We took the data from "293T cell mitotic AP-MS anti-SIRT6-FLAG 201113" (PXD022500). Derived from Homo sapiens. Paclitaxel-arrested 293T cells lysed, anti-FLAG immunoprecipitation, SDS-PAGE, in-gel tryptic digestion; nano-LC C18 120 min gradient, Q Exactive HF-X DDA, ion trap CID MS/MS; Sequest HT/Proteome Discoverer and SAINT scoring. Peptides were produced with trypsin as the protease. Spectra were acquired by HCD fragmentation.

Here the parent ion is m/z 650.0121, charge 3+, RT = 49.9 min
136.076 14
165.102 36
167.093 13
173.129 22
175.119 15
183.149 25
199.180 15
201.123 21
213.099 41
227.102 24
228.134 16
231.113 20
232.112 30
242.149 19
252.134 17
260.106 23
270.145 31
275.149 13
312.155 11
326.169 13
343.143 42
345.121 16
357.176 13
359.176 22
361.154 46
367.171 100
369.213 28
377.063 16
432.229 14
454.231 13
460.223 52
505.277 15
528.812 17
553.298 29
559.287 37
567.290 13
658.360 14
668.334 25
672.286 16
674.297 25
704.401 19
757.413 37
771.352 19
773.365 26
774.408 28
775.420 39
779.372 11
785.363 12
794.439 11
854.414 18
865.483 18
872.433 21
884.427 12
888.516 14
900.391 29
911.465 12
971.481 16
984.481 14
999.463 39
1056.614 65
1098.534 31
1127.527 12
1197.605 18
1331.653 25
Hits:
1. IQDPVLQAVTSQTSLPGH[Carbamidomethyl]	75%
Neutral mass: 1947.014 Da
Annotation: 213.099 is y1 | 242.149 is b2 | 312.155 is int. DPV | 357.176 is b3 | 367.171 is y3 | 454.231 is b4 | 553.298 is b5 | 567.290 is y5 | 668.334 is y6 | 779.372 is y7-NH3 | 794.439 is b7 | 865.483 is b8 | 984.481 is y9